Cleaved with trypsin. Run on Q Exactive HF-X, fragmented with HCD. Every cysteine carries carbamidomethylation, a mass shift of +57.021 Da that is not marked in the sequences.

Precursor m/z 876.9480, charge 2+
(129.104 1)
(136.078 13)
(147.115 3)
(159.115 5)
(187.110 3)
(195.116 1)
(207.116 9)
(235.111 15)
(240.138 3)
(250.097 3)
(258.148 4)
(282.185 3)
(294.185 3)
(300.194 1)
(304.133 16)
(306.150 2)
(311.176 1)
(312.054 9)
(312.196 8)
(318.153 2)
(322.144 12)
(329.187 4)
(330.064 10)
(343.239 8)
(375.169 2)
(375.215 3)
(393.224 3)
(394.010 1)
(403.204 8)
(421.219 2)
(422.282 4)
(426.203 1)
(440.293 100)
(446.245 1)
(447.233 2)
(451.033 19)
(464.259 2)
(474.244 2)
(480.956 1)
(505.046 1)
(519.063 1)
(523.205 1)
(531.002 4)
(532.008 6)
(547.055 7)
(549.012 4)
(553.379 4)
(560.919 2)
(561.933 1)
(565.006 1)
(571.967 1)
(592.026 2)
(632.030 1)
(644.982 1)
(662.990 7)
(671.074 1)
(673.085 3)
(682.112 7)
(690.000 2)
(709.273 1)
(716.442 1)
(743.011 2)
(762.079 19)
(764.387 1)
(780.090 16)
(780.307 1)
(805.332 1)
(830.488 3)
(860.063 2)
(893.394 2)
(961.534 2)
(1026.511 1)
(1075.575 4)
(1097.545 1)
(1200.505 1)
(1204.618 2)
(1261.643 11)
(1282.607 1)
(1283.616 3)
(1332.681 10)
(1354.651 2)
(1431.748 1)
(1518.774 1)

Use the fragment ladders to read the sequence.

In neutral form, the 2+ precursor at m/z 876.9480 has a mass of 1751.881 Da.

The y series goes from the C-terminus, and its starting value is water plus a proton (19.018):
y1 147.115: +128.097 = K
y3 343.239: +196.124 = tentatively P + V, order unknown
y4 440.293: +97.054 = P
y5 553.379: +113.086 = L/I
y6 716.442: +163.063 = Y
y7 830.488: +114.046 = N
y8 961.534: +131.046 = M
y9 1075.575: +114.041 = N
y10 1204.618: +129.043 = E
y11 1261.643: +57.025 = G
y12 1332.681: +71.038 = A
y13 1431.748: +99.067 = V
y14 1518.774: +87.026 = S
Gap between the last y ion and the whole peptide (MH+): 234.11 = tentatively A + Y, or F + S, or H + P, order unknown

b series, N-terminal residue first, counted from a proton (1.007):
b2 235.111: +234.104 = tentatively A + Y, or F + S, or H + P, order unknown
b3 322.144: +87.033 = S
b? 1200.505: +878.361 = a gap, left open

What the steps support is <gap 234.104>SVAGENMNYLP<gap 196.124>K; they leave the rest open. Leu and Ile weigh the same, so both are written L.

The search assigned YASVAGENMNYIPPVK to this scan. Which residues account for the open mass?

234.104: YA, 234.100 by calculation
196.124: PV, 196.121 by calculation
Calculated mass 1751.855 Da; observed 1751.881 Da.

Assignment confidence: near certain, 99%
Peak annotations:
* 129.104 = y1-H2O
* 136.078 = imm(Y)
* 147.115 = y1
* 159.115 = internal SV-CO
* 187.110 = internal SV
* 195.116 = internal PP
* 207.116 = a2
* 235.111 = b2
* 240.138 = internal ASV-H2O
* 258.148 = internal ASV
* 294.185 = internal PPV
* 304.133 = b3-H2O
* 322.144 = b3
* 329.187 = internal ASVA
* 343.239 = y3
* 403.204 = b4-H2O
* 422.282 = y4-H2O
* 440.293 = y4
* 474.244 = b5-H2O
* 523.205 = internal NMNY
* 553.379 = y5
* 716.442 = y6
* 830.488 = y7
* 961.534 = y8
* 1075.575 = y9
* 1200.505 = b11
* 1204.618 = y10
* 1261.643 = y11
* 1332.681 = y12
* 1431.748 = y13
* 1518.774 = y14